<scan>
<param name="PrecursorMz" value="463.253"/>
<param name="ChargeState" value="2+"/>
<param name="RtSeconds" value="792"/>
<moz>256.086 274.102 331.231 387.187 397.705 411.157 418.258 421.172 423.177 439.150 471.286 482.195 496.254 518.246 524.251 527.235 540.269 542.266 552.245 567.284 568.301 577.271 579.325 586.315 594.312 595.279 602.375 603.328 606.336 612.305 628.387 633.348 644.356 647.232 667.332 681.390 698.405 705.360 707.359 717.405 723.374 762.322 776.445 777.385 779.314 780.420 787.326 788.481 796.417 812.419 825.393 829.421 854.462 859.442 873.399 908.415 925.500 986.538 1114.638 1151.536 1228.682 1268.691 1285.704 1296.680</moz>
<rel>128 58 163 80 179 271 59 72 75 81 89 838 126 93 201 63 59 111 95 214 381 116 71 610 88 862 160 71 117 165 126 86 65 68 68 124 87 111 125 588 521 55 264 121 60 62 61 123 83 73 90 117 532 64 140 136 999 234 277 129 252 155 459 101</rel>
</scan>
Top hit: AHDSAIKAL (almost certain)
Formula: C40H68N12O13
Monoisotopic mass: 924.5029 Da
Matched intensity: 48%
Protein match: DmX-like protein 2 (DMXL2, Q8TDJ6)
Neutral mass: 924.491 Da
Stretches of unproven order: none
Fragment assignments: 331.23 is y(3) +KAL; 602.38 is y(6) +SAI; 717.41 is y(7) +D; 854.46 is y(8) +H; 411.16 is b(4); 482.20 is b(5) +A; 595.28 is b(6) +I; 723.37 is b(7) +K; 397.71 is b(8) 2+ +A; 577.27 is b(6)-H2O; 705.36 is b(7)-H2O; 777.39 is b(8)-NH3; 567.28 is a(6); 925.50 is parent; 256.09 is int. DSA-H2O; 274.10 is int. DSA; 387.19 is int. DSAI

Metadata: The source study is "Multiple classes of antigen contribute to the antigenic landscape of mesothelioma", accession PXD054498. The sample derives from Homo sapiens. Recorded for this sample: material: pleural effusion cells; clinical group: epithelioid malignant pleural mesothelioma; extract: HLA class I peptides (W6/32 immunoprecipitation). Measurement was carried out with no protease digestion. MS used: Bruker Daltonics timsTOF series.